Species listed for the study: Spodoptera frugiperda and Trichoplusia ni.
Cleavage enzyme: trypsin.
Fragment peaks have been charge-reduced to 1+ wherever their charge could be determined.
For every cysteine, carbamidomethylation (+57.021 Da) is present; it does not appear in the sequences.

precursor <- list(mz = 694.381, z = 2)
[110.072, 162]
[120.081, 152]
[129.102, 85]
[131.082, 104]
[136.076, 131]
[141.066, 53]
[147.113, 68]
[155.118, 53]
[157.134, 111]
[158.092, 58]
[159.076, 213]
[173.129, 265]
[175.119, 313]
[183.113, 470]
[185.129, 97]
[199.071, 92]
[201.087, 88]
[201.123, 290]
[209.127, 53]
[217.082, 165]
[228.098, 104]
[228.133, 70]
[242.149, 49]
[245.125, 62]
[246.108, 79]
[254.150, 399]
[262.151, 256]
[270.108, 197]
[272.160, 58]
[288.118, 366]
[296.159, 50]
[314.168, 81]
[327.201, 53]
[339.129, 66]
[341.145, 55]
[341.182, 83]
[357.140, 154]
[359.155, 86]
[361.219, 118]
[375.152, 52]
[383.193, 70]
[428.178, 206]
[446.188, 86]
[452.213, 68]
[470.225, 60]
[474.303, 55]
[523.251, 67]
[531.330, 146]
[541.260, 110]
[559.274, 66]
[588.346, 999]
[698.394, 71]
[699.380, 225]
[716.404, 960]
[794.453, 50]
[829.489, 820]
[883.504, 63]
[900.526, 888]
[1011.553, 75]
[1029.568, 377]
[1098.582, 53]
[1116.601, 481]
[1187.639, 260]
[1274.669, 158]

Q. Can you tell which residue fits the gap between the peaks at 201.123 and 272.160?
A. Gap: 71.037 | Match: alanine (A) | Residue mass: 71.037

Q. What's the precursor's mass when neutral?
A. In daltons, 1386.747, from (m/z − 1.00728) × 2.

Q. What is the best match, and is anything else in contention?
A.
1. LSASEALQGGLVSR (confidence 0.99)

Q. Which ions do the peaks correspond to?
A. 175.119: y1; 262.151: y2; 361.219: y3; 474.303: y4; 531.330: y5; 588.346: y6; 716.404: y7; 829.489: y8; 900.526: y9; 1029.568: y10; 1116.601: y11; 1187.639: y12; 1274.669: y13; 201.123: b2; 272.160: b3; 559.274: b6; 158.092: y1-NH3; 245.125: y2-NH3; 698.394: y7-H2O; 699.380: y7-NH3; 883.504: y9-NH3; 1011.553: y10-H2O; 1098.582: y11-H2O; 183.113: b2-H2O; 254.150: b3-H2O; 341.182: b4-H2O; 470.225: b5-H2O; 541.260: b6-H2O; 173.129: a2; 131.082: internal SA-CO; 141.066: internal SA-H2O; 157.134: internal AL-CO; 159.076: internal SA; 185.129: internal AL; 199.071: internal SE-H2O; 201.087: internal EA; 217.082: internal SE; 228.098: internal SAS-H2O; 228.133: internal GGL; 242.149: internal LQ; 246.108: internal SAS; 270.108: internal ASE-H2O; 288.118: internal ASE; 296.159: internal EAL-H2O; 314.168: internal EAL; 327.201: internal GGLV; 359.155: internal ASEA; 375.152: internal SASE

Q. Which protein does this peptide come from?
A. Chromodomain Y-like protein (LOC118281732, A0A9R0DKR2, Spodoptera frugiperda), residues 855 to 868 (shared; other genes: 1).

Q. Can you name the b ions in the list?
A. b2, b3 and b6.

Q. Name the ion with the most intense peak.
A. At m/z 588.346 the ion is y6, which denotes the last 6 residues (GGLVSR), charge 1+.